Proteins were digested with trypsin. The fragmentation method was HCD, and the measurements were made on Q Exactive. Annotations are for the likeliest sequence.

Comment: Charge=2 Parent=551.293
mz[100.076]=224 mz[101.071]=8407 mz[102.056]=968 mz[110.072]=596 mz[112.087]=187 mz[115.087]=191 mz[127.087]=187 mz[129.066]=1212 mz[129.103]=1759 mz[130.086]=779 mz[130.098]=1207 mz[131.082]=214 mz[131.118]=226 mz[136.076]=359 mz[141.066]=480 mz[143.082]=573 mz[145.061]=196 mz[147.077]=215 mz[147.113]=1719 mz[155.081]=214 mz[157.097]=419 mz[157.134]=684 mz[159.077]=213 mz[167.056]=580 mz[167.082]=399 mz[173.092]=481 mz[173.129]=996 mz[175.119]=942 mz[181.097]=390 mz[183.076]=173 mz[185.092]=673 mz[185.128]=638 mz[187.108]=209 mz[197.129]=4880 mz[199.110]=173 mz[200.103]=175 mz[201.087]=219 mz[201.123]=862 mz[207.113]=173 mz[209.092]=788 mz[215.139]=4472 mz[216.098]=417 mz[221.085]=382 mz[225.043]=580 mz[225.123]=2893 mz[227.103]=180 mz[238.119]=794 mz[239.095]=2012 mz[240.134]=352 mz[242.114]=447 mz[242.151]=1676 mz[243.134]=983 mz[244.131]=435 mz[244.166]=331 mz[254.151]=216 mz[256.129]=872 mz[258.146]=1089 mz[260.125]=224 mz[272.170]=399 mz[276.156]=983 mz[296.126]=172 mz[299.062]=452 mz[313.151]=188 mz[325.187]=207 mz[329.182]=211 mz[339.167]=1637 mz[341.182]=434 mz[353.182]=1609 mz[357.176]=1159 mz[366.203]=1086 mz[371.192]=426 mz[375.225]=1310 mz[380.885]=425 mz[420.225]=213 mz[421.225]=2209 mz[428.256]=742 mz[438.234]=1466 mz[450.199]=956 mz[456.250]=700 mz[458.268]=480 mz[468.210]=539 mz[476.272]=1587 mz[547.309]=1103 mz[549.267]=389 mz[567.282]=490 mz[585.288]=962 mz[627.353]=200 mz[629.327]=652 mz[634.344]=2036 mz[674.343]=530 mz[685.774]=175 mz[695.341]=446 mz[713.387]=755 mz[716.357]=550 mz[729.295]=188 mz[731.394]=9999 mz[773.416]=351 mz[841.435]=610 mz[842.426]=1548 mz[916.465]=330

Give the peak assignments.
  147.113 y1 +K
  276.156 y2 +E
  375.225 y3 +V
  476.272 y4 +T
  547.309 y5 +A
  634.344 y6 +S
  731.394 y7 +P
  366.203 y7^2
  243.134 b2 +EL
  371.192 b3 +Q
  129.103 y1-H2O
  130.086 y1-NH3
  258.146 y2-H2O
  458.268 y4-H2O
  713.387 y7-H2O
  841.435 y8-H2O
  842.426 y8-NH3
  421.225 y8-H2O^2
  225.123 b2-H2O
  353.182 b3-H2O
  102.056 a1
  215.139 a2
  131.082 internal SA-CO
  141.066 internal SA-H2O
  155.081 internal AT-H2O
  157.097 internal PS-CO
  159.077 internal SA
  167.082 internal PS-H2O
  173.092 internal AT
  173.129 internal TV-CO
  185.092 internal PS
  201.123 internal TV
  238.119 internal PSA-H2O
  242.114 internal SAT-H2O
  242.151 internal LQ
  256.129 internal PSA
  260.125 internal SAT
  313.151 internal QPS
  357.176 internal PSAT
  585.288 internal PSATVE
  101.071 Imm-Q

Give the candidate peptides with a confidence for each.
ELQPSATVEK
Chance of being right: 0.99